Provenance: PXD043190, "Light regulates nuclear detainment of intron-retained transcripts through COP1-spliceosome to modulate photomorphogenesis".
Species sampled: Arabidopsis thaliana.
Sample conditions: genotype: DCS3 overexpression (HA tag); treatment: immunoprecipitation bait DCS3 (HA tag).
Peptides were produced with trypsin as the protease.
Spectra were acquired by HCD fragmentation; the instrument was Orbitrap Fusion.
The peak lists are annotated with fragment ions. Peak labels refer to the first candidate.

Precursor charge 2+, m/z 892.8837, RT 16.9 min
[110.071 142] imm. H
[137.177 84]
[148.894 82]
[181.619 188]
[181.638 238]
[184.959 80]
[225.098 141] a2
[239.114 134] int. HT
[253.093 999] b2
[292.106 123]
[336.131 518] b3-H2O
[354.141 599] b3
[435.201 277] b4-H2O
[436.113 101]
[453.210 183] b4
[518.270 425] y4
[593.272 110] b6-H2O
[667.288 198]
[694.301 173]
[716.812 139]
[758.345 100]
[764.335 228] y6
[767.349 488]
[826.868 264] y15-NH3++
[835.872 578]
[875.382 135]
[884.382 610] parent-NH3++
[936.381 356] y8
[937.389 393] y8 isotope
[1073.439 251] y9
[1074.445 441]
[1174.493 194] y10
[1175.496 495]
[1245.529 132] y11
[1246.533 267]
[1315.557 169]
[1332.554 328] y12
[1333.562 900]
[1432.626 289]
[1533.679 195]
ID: DHTVSATHGDMDQNTR
Probability: 99%
Error: -0.9 ppm; Explained intensity: 53%; Bonds covered: 9 of 15; Measured neutral mass: 1783.753 Da; Order not fixed by the main ion series: D1-H2, G9-D10, M11-D12, Q13-R16